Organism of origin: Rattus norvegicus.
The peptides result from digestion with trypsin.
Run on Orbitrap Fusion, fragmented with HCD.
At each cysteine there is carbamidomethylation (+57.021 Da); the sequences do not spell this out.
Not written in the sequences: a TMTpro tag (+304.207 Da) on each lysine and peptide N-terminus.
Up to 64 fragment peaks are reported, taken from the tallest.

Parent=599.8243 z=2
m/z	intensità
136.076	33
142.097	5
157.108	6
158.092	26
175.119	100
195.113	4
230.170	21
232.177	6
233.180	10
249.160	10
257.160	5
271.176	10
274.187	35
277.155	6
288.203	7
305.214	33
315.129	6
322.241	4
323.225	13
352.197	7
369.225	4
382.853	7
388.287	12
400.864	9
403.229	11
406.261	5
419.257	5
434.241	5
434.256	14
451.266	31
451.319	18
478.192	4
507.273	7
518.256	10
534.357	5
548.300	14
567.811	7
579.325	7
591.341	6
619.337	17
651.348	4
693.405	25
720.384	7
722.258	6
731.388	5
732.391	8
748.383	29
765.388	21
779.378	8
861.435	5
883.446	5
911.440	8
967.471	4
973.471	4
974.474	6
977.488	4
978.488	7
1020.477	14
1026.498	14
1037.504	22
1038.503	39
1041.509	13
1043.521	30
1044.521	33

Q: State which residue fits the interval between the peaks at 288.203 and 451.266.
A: A gap of 163.063 fits tyrosine (Y), residue mass 163.063.

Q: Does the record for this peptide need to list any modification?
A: No, none to report.

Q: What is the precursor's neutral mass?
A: 1197.634 Da, found by subtracting 1.00728 from the m/z and multiplying the difference by 2.

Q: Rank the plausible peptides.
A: ENAEYLR (99%)

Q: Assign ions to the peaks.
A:
136.076: imm Y
157.108: y_1-H2O
158.092: y_1-NH3
175.119: y_1
271.176: y_2-NH3
288.203: y_2
305.214: cleaved tag
315.129: int. NAE
406.261: a_1
434.241: y_3-NH3
434.256: b_1
451.266: y_3
478.192: int. NAEY
548.300: b_2
591.341: a_3
619.337: b_3
651.348: y_5
720.384: a_4
748.383: b_4
765.388: y_6
883.446: a_5
911.440: b_5

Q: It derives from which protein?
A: Receptor protein-tyrosine kinase (Egfr, A0ABK0LZB0), residues 1197 to 1203; the same sequence is also encoded elsewhere (other genes: 1).

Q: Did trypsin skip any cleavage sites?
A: No site was missed.

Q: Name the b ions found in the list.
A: b1, b2, b3, b4 and b5.

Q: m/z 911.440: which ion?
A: m/z 911.440 is assigned as b_5, that is, the first 5 residues (ENAEY), charge 1+.